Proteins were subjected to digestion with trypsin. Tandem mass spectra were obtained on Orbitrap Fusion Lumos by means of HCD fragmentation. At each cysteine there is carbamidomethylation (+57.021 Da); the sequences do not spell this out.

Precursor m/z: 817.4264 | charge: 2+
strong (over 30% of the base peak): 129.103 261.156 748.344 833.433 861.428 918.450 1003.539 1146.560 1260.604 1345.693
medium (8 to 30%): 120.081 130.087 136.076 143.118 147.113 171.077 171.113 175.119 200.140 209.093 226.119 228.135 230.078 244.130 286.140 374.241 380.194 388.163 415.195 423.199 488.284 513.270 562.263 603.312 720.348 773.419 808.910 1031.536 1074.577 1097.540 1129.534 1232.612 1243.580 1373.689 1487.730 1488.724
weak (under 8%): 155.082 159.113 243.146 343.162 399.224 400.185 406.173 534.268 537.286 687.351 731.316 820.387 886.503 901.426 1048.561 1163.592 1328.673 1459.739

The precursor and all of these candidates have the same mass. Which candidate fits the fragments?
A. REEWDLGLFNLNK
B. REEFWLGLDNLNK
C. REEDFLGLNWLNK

Best fit: B
A count of matched b and y ions gives 10 for A, 18 for B and 8 for C.

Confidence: 0.99
Ion assignments: 120.081 (imm(F)), 129.103 (y1-18), 130.087 (y1-17), 143.118 (internal-LG-28), 147.113 (y1), 171.113 (internal-LG), 200.140 (internal-NL-28), 228.135 (internal-NL), 230.078 (internal-DN), 243.146 (y2-18), 244.130 (y2-17), 261.156 (y2), 286.140 (internal-GLD), 343.162 (internal-LDN), 374.241 (y3), 399.224 (internal-LGLD), 400.185 (internal-GLDN), 415.195 (b3), 488.284 (y4), 534.268 (a4), 562.263 (b4), 603.312 (y5), 687.351 (b11^2), 720.348 (a5), 731.316 (b5-17), 748.344 (b5), 773.419 (y7), 808.910 (parent-17^2), 833.433 (a6), 861.428 (b6), 886.503 (y8), 901.426 (b7-17), 918.450 (b7), 1003.539 (a8), 1031.536 (b8), 1129.534 (b9-17), 1146.560 (b9), 1232.612 (a10), 1243.580 (b10-17), 1260.604 (b10), 1345.693 (a11), 1373.689 (b11), 1459.739 (y12-18), 1487.730 (b12), 1488.724 (b12 13C)